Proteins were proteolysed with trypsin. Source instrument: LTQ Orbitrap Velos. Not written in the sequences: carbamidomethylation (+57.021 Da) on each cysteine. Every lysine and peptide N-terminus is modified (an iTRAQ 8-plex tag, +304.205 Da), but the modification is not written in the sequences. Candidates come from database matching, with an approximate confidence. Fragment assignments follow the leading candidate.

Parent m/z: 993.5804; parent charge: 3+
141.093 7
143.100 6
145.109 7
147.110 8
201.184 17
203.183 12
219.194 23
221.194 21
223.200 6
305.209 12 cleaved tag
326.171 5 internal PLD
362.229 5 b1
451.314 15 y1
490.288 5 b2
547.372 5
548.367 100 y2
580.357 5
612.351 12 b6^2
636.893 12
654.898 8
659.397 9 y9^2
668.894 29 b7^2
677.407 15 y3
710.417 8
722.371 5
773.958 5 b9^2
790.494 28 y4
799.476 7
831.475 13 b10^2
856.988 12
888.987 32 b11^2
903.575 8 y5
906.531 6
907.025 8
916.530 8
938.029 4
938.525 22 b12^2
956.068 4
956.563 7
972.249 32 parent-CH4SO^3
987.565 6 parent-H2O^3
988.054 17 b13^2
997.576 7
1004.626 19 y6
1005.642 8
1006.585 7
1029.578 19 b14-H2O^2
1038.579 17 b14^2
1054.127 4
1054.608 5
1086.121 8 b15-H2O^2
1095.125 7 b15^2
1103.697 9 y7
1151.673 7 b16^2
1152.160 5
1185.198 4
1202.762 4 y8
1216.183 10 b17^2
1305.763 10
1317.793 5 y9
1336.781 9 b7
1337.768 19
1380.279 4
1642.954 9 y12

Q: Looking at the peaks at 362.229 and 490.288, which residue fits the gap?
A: A residue mass of 128.059, that of glutamine (Q), matches the observed gap of 128.059.

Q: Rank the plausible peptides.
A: GQM(ox)GPKIPLDDVVTILEPK
Estimated probability: 99%
Next best: none found